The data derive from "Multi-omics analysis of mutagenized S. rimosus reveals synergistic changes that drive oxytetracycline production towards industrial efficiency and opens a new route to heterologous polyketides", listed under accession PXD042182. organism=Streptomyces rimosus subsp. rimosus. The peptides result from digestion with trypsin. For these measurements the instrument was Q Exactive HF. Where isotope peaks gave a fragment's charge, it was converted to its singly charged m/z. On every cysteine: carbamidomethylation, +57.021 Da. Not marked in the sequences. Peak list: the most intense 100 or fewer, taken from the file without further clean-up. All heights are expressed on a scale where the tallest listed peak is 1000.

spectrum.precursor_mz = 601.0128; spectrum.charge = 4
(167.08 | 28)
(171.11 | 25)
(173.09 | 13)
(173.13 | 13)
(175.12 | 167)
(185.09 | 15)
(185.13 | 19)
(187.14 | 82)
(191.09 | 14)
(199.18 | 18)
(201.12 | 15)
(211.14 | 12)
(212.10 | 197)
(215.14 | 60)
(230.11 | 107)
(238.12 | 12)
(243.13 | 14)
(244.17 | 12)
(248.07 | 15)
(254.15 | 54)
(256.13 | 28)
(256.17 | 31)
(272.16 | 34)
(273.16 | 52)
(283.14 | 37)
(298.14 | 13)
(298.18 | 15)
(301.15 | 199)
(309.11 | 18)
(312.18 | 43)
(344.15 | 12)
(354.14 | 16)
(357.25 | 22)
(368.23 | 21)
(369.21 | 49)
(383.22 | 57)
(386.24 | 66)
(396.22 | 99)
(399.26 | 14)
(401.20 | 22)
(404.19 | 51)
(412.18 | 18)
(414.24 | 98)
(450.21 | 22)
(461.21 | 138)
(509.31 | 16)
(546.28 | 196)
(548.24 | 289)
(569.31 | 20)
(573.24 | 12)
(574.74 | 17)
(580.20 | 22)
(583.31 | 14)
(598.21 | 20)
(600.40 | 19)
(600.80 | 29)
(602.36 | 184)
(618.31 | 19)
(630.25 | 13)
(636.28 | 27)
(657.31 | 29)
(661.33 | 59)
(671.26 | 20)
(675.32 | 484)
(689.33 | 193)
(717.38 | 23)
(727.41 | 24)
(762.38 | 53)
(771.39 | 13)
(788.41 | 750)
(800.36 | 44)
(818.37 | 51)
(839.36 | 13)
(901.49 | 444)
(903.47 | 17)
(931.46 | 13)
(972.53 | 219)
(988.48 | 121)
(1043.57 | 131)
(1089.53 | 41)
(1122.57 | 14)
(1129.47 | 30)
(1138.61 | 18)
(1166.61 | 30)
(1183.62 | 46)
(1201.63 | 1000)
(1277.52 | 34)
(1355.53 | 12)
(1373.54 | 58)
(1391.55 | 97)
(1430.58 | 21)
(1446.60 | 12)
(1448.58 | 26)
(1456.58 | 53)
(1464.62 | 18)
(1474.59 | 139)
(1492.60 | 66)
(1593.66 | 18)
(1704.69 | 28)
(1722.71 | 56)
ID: EDTHDIQGHDENTFTISGGGDR (0.99)
PTMs: none
Error: +0.3 ppm
Bond coverage: 12 of 21
Source protein: Uncharacterized protein (SRIMR7_42235, A0ABY3ZF05)
Residues: 68-89
Observed mass: 2400.022 Da
Labelled peaks: 548.24 is y6; 175.12 is y1; 1474.59 is b13-H2O; 461.21 is y5; 1391.55 is b12; 1492.60 is b13; 661.33 is y7; 1373.54 is b12-H2O; 1722.71 is b15-H2O; 762.38 is y8; 404.19 is y4; 1277.52 is b11; 580.20 is b5-H2O; 598.21 is b5; 574.74 is b10 2+; 630.25 is b11-H2O 2+; 839.36 is b7